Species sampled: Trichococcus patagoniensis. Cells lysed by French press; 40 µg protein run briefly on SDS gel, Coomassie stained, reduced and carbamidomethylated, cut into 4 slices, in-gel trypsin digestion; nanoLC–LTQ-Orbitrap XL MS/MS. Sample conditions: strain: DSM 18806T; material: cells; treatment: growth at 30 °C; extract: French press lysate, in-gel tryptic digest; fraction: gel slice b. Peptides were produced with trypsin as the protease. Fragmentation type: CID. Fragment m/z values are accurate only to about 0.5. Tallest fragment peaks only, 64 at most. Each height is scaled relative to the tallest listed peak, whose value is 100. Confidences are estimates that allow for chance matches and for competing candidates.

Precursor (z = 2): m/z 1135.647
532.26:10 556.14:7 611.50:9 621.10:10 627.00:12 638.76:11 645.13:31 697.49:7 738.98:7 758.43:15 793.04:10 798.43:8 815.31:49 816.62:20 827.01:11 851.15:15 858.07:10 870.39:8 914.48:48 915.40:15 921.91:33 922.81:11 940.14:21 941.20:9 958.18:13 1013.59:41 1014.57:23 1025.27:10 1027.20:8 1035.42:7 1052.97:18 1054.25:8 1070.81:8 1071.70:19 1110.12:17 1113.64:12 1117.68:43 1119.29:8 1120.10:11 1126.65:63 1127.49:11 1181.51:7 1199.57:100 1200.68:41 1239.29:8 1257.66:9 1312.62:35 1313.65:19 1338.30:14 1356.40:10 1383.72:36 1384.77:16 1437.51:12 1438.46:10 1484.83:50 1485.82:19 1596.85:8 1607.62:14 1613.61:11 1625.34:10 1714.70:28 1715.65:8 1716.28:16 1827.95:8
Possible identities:
1) ELAELTETALGEVVGILTQKR (confidence 90%)
Modified residues: none; Chemical formula: C99H172N26O34; Explained intensity: 65%; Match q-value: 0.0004; Protein match: GTPase HflX (hflX, A0A2T5IKH8); Protein positions: 28-48; Taxon: Trichococcus patagoniensis; Measured neutral mass: 2269.279 Da; Residues the ladder does not order: L2-E4, G11-E12, T18-R21
Marked peaks:
532.26 10 y4
556.14 7 b5
611.50 9 ?
621.10 10 ?
627.00 12 ?
638.76 11 ?
645.13 31 y5
697.49 7 ?
738.98 7 ?
758.43 15 y6
793.04 10 ?
798.43 8 ?
815.31 49 y7
816.62 20 ?
827.01 11 ?
851.15 15 ?
858.07 10 y16++
870.39 8 b8-NH3
914.48 48 y8
915.40 15 y8 M+1
921.91 33 ?
922.81 11 ?
940.14 21 ?
941.20 9 ?
958.18 13 b9
1013.59 41 y9
1014.57 23 y9 M+1
1025.27 10 ?
1027.20 8 ?
1035.42 7 ?
1052.97 18 ?
1054.25 8 ?
1070.81 8 y20++
1071.70 19 ?
1110.12 17 ?
1113.64 12 ?
1117.68 43 ?
1119.29 8 ?
1120.10 11 ?
1126.65 63 precursor-H2O++
1127.49 11 ?
1181.51 7 y11-H2O
1199.57 100 y11
1200.68 41 y11 M+1
1239.29 8 ?
1257.66 9 b12
1312.62 35 y12
1313.65 19 y12 M+1
1338.30 14 ?
1356.40 10 b13
1383.72 36 y13
1384.77 16 y13 M+1
1437.51 12 b14-H2O
1438.46 10 b14-H2O M+1
1484.83 50 y14
1485.82 19 y14 M+1
1596.85 8 y15-NH3
1607.62 14 b16-H2O
1613.61 11 y15
1625.34 10 ?
1714.70 28 y16
1715.65 8 y16 M+1
1716.28 16 ?
1827.95 8 y17